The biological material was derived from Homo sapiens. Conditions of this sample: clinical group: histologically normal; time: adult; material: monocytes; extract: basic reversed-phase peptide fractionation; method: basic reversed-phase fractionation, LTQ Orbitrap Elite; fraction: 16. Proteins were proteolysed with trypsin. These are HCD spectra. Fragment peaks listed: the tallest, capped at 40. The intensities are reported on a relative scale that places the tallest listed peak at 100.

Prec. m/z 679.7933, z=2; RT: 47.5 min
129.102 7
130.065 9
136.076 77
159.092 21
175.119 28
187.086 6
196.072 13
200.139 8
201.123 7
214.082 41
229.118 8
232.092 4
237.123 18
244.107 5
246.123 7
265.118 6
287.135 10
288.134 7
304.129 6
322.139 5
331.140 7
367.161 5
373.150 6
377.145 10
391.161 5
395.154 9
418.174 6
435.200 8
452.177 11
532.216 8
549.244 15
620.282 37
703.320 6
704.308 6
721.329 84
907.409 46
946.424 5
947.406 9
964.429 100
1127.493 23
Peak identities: 175.12 [y1 +R], 435.20 [y3 +ME], 549.24 [y4 +N], 620.28 [y5 +A], 721.33 [y6 +T], 907.41 [y7 +W], 964.43 [y8 +G], 1127.49 [y9 +Y], 232.09 [b2 +[Carbamyl]-ST], 395.15 [b3 +Y], 452.18 [b4 +G], 287.14 [y2-NH3], 418.17 [y3-NH3], 532.22 [y4-NH3], 703.32 [y6-H2O], 704.31 [y6-NH3], 946.42 [y8-H2O], 947.41 [y8-NH3], 214.08 [b2-H2O], 377.15 [b3-H2O], 367.16 [a3], 237.12 [int. TY-CO], 244.11 [int. GW], 265.12 [int. TY], 288.13 [int. WT], 304.13 [int. TYG-H2O], 322.14 [int. TYG], 136.08 [imm. Y], 159.09 [imm. W]
Suggested sequence: [Carbamyl]-STYGWTANMER, 99%
Calculated monoisotopic mass: 1357.5721 Da | Intensity explained: 88% | Backbone bonds with an ion: 8 of 10 | Neutral mass: 1357.572 Da